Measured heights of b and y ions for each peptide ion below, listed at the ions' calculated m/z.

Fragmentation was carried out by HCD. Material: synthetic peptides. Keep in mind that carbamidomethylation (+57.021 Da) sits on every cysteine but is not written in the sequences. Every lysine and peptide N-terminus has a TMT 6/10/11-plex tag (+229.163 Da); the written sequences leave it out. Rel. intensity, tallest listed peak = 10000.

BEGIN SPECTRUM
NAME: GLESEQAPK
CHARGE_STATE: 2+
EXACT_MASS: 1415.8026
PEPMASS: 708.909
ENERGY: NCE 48
mass, RA, annotation
287.192, 9702, b1
376.276, 4700, y1
400.276, 4800, b2
473.328, 10000, y2
529.318, 5898, b3
544.366, 1200, y3
616.350, 2900, b4
672.424, 200, y4
745.393, 3701, b5
873.452, 2300, b6
888.499, 100, y6
944.489, 200, b7
END SPECTRUM

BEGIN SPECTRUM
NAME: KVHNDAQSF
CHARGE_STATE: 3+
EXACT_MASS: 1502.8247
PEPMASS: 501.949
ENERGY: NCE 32
mass, RA, annotation
166.086, 3201, y1
253.118, 2200, y2
343.752, 300, b2^2+
381.177, 100, y3
412.281, 1400, b3^2+
469.303, 1100, b4^2+
526.816, 10000, b5^2+
562.335, 7998, b6^2+
587.428, 300, b1
626.364, 6401, b7^2+
669.880, 1000, b8^2+
686.497, 300, b2
1123.662, 100, b6
END SPECTRUM

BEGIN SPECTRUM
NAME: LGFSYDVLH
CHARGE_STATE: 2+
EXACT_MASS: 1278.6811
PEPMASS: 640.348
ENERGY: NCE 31
mass, RA, annotation
156.077, 10000, y1
269.161, 2500, y2
343.254, 500, b1
368.229, 500, y3
400.276, 200, b2
483.256, 200, y4
547.344, 500, b3
634.376, 900, b4
797.440, 300, b5
912.466, 4900, b6
937.441, 100, y8
1011.535, 3501, b7
1124.619, 2900, b8
END SPECTRUM

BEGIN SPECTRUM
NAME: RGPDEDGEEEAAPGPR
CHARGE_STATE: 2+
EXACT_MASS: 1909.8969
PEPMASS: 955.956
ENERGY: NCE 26
mass, RA, annotation
655.372, 200, b4
899.442, 200, b6
956.464, 10000, b7
1012.469, 200, y10
1256.539, 200, y12
END SPECTRUM

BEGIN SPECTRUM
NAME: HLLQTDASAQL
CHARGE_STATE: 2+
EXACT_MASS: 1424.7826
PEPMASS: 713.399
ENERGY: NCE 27
mass, RA, annotation
132.102, 298, y1
260.160, 4924, y2
331.198, 1493, y3
367.229, 895, b1
411.755, 1194, b5^2+
418.230, 448, y4
469.269, 8208, b6^2+
480.313, 1343, b2
489.267, 298, y5
504.787, 10000, b7^2+
548.303, 7910, b8^2+
583.822, 3284, b9^2+
593.397, 2686, b3
647.851, 8506, b10^2+
721.456, 2986, b4
822.503, 1343, b5
937.530, 2837, b6
1008.568, 4180, b7
1095.600, 3582, b8
1166.637, 6270, b9
END SPECTRUM

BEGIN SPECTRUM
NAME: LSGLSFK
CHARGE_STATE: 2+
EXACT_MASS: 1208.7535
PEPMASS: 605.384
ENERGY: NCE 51
mass, RA, annotation
343.254, 9102, b1
376.276, 5498, y1
430.286, 7002, b2
487.308, 10000, b3
523.344, 2600, y2
600.392, 3000, b4
610.376, 2200, y3
687.424, 1500, b5
END SPECTRUM

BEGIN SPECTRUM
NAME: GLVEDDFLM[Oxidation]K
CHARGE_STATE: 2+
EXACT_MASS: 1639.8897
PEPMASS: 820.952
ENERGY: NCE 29
mass, RA, annotation
287.192, 833, b1
376.276, 3125, y1
400.276, 3958, b2
499.344, 3542, b3
523.311, 625, y2
628.387, 2708, b4
636.395, 833, y3
743.414, 7710, b5
783.464, 7710, y4
858.441, 10000, b6
898.491, 4792, y5
1005.509, 1875, b7
1013.518, 2084, y6
1118.593, 2084, b8
1142.560, 2084, y7
1241.629, 1042, y8
1265.629, 833, b9
END SPECTRUM

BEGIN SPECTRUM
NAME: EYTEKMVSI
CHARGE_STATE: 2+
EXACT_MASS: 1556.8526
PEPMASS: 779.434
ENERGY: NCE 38
mass, RA, annotation
219.134, 600, y2
359.213, 5498, b1
522.276, 2100, b2
555.316, 5400, b5^2+
620.836, 10000, b6^2+
623.324, 1801, b3
670.370, 7100, b7^2+
713.886, 3899, b8^2+
752.366, 3201, b4
806.501, 2300, y5
935.543, 700, y6
1036.591, 700, y7
1199.654, 1700, y8
END SPECTRUM